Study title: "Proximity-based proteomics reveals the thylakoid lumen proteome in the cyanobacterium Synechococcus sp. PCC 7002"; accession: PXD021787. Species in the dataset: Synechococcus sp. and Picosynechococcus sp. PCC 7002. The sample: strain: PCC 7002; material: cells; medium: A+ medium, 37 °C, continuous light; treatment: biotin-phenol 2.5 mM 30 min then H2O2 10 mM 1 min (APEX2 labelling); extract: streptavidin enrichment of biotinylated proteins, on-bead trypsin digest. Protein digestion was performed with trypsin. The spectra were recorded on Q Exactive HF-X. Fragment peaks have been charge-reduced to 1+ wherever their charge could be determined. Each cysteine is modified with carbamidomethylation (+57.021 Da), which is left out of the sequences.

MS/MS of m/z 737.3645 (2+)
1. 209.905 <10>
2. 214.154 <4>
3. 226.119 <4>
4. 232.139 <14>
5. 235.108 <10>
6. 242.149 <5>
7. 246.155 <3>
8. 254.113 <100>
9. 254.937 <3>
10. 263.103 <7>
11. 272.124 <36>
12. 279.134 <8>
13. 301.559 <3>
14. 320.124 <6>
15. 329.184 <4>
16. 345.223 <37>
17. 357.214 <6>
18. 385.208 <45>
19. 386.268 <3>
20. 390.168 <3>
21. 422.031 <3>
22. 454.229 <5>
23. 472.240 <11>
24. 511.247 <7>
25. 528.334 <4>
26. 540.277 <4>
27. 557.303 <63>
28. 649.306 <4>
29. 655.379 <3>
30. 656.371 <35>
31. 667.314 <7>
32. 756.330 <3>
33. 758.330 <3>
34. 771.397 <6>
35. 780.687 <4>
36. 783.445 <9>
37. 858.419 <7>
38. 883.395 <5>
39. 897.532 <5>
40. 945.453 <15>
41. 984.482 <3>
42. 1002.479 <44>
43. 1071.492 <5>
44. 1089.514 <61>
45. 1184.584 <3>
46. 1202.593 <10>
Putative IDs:
1) (ac)-TQLSGSSDVPDLGR - 0.99
Modifications: acetylation on the N-terminus
Elemental formula: C60H100N18O25
Monoisotopic mass: 1472.7107 Da
Matched intensity: 82%
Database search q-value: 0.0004
Ion assignments: 232.139 y2; 345.223 y3; 557.303 y5; 656.371 y6; 771.397 y7; 858.419 y8; 945.453 y9; 1002.479 y10; 1089.514 y11; 1202.593 y12; 272.124 b2; 385.208 b3; 472.240 b4; 540.277 y5-17; 984.482 y10-18; 1071.492 y11-18; 1184.584 y12-18; 254.113 b2-18; 454.229 b4-18; 511.247 b5-18; 357.214 a3; 214.154 internal QL-28; 242.149 internal QL